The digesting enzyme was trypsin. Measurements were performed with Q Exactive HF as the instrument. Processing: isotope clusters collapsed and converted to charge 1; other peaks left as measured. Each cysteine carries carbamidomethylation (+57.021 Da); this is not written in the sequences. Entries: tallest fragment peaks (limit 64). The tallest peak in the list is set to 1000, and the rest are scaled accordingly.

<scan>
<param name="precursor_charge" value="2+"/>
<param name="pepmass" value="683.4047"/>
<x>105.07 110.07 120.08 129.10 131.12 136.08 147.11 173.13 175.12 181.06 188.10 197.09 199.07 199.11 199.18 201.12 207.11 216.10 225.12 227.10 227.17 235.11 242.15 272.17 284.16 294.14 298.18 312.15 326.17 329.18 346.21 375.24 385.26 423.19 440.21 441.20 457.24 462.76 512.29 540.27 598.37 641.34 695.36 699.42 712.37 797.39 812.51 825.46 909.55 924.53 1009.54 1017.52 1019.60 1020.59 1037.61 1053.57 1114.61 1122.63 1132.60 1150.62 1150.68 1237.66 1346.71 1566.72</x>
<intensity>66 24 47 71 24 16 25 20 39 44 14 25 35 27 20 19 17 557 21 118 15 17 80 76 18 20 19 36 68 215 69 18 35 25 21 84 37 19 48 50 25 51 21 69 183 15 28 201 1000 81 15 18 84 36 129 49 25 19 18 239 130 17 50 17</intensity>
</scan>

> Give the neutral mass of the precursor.
Applying (m/z − 1.00728) × 2 yields 1364.795 Da.

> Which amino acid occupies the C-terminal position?
Arginine (R)

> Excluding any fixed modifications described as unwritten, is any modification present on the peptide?
Nope.

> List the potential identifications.
SQLQPITNVLPR, probable, 90%

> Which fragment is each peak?
y1 +R: 175.12
y2 +P: 272.17
y3 +L: 385.26
y5 +NV: 598.37
y6 +T: 699.42
y8 +PI: 909.55
y9 +Q: 1037.61
b2 +SQ: 216.10
b3 +L: 329.18
b4 +Q: 457.24
y9-H2O: 1019.60
y9-NH3: 1020.59
b2-NH3: 199.07
b3-NH3: 312.15
a2: 188.10
internal QL: 242.15

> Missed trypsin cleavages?
There are none.

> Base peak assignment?
At m/z 909.55 the ion is y8, which denotes the last 8 residues (PITNVLPR), charge 1+.

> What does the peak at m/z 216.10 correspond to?
m/z 216.10 is labelled b2, which refers to the first 2 residues (SQ), charge 1+.

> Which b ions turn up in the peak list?
b2, b3 and b4.